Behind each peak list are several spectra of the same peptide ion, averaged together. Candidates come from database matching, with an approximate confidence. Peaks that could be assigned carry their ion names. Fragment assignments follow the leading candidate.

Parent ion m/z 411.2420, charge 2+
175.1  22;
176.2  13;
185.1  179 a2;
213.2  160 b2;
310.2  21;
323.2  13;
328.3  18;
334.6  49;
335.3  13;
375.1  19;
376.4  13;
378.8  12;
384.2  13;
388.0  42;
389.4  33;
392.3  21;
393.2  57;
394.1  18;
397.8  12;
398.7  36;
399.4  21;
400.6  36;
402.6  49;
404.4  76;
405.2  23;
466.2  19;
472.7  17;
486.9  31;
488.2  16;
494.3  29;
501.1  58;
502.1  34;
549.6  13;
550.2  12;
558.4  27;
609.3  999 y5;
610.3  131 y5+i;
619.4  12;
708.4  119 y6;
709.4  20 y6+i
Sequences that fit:
1) IVDAIYK	firm
Modified residues: none
Calculated mass: 820.4695 Da
Matched intensity: 64%
Cleavages seen: 2 of 6
From protein: Calcium-binding protein NCS-1 (ncs1, Q09711)
Protein positions: 124-130
Organism: Schizosaccharomyces pombe
Order not shown by the fragments: D3-K7

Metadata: Species sampled: Schizosaccharomyces pombe. The fragmentation method was CID. MS2 resolution: low (0.5 m/z tolerance).